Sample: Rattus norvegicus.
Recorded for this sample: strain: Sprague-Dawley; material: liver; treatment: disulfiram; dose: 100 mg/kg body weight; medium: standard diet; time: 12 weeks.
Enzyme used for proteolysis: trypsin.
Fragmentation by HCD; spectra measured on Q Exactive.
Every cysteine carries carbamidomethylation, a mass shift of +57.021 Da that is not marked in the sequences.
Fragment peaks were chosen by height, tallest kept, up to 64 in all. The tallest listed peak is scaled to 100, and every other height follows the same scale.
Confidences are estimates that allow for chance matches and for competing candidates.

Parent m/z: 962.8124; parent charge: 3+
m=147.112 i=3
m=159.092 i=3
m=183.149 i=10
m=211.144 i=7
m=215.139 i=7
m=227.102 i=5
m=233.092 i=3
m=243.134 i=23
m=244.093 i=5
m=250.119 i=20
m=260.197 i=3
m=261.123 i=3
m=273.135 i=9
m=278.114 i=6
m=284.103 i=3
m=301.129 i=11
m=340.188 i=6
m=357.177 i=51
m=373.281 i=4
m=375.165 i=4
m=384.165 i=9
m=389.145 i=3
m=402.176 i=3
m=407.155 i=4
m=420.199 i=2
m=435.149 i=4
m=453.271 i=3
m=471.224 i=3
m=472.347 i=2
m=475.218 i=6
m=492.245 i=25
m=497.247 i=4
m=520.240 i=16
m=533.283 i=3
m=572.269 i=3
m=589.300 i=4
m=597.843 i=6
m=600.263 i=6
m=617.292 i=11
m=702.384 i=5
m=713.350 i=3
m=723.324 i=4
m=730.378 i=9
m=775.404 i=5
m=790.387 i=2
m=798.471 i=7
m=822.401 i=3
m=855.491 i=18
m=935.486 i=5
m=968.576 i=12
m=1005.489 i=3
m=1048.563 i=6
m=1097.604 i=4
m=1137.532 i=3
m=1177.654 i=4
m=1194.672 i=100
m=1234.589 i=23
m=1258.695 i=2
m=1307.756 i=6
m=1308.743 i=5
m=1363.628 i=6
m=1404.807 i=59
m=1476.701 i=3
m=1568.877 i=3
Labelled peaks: 790.387 y7+; 1137.532 y10+ +PYS; 1234.589 y11+ +P; 1363.628 y12+ +E; 1476.701 y13+ +I; 301.129 b2+ +NW; 402.176 b3+ +T; 284.103 b2-NH3+; 384.165 b3-H2O+; 497.247 b4-H2O+; 273.135 a2+; 159.092 imm W
Interpretation: NWTLLSYPGAGHLIEPPYSPLCSASR (prob. 0.90)
Molecular formula: C131H196N34O38S; Precursor error: -0.6 ppm; Matched intensity: 13%; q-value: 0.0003; Species: Rattus norvegicus; Stretches of unproven order: N1-W2, L4-L13, P17-S19, P20-R26
Further peaks fit a co-eluting peptide: LENYPIPELGPNDVLLK, charge 2, m/z 962.53; its peaks: 147.112 y1+; 243.134 b2+; 260.197 y2+; 357.177 b3+; 373.281 y3+; 472.347 y4+; 520.240 b4+; 617.292 b5+; 730.378 b6+; 798.471 y7+; 855.491 y8+; 968.576 y9+; 1194.672 y11+; 1307.756 y12+; 1404.807 y13+